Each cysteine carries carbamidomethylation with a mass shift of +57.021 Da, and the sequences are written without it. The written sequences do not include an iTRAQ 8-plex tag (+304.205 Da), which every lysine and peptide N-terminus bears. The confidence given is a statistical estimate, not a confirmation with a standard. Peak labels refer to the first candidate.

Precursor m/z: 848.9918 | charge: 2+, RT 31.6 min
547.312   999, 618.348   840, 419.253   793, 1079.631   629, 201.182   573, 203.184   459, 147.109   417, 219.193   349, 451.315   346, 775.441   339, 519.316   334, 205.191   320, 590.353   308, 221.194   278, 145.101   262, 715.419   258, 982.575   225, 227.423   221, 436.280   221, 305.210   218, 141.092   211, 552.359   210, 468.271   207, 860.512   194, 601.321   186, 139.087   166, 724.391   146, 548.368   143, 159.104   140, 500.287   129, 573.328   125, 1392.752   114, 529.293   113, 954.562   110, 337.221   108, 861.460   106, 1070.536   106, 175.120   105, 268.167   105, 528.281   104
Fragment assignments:
ion	m/z
y1	451.315
y2	552.359
y3	715.419
y6	982.575
y7	1079.631
b1	419.253
b2	547.312
b3	618.348
b2-H2O	529.293
b3-NH3	601.321
a2	519.316
a3	590.353
internal PPGLY	528.281
cleaved tag	305.210
Shortlist:
1) NQAPPGLYTK [99%]
PTMs: only the fixed ones
Elemental formula: C63[13C]14H125N19[15N]2O21
Theoretical neutral mass: 1695.9769 Da
Precursor mass error: -4.6 ppm
Backbone bonds with an ion: 7 of 9
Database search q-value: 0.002
Neutral mass: 1695.969 Da
Order not shown by the fragments: P5-L7

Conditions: Organism(s): Capra hircus. The sample: strain: Anhui white goat; material: ovary; itraq mix: prepubertal and pubertal ovaries. Proteins were subjected to digestion with trypsin. Recorded on Q Exactive HF.